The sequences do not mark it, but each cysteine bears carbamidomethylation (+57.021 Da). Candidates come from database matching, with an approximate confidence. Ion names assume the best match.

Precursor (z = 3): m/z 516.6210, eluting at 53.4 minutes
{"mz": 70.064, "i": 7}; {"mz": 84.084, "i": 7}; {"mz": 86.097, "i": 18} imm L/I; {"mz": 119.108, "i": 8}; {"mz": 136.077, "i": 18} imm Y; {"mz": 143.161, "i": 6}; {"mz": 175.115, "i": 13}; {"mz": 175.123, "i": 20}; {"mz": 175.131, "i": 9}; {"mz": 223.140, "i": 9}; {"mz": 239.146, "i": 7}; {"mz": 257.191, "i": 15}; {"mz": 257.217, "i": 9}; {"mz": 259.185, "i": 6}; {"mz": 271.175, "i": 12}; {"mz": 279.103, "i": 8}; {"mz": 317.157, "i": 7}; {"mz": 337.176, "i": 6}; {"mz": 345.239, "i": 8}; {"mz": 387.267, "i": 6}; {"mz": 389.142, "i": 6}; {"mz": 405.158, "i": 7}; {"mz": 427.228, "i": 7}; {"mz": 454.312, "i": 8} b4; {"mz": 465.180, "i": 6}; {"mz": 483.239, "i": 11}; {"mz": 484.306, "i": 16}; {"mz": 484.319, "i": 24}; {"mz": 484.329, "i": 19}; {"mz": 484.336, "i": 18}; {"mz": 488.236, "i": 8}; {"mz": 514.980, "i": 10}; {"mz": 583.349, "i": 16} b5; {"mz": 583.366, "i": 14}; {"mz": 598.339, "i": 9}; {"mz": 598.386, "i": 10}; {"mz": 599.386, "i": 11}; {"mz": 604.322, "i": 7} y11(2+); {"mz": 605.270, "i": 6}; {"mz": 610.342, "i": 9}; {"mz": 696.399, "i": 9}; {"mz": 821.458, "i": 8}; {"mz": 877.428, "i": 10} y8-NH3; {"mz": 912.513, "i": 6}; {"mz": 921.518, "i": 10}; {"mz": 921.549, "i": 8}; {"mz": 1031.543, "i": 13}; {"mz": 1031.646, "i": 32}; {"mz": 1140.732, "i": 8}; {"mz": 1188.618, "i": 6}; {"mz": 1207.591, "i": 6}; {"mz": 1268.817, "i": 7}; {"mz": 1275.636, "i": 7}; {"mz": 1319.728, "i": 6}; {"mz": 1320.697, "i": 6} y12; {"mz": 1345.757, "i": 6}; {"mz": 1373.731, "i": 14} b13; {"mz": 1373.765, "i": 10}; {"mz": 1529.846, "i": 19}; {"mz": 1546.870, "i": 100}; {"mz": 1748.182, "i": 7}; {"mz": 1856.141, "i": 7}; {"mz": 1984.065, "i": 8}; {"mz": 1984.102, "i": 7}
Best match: RAILEAASGYRGQR (confidence 90%)
Modifications: none
Formula: C65H110N24O20
Mass error: +5.4 ppm
Protein match: Large ribosomal subunit protein bL20 (rplT, A0A2U8NV05)
Residues: 15-28
Neutral mass: 1546.841 Da
Order not fixed by the main ion series: R1-A2, A6-Q13

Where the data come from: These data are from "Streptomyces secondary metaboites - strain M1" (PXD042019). The biological material was derived from Streptomyces globisporus. Sample details: strain: M1 (rhizosphere isolate); material: mycelium (intracellular proteins); time: 3 days; extract: tryptic/Lys-C peptides of TCA-precipitated protein. Proteolytic enzyme: trypsin. Instrument: TripleTOF 5600.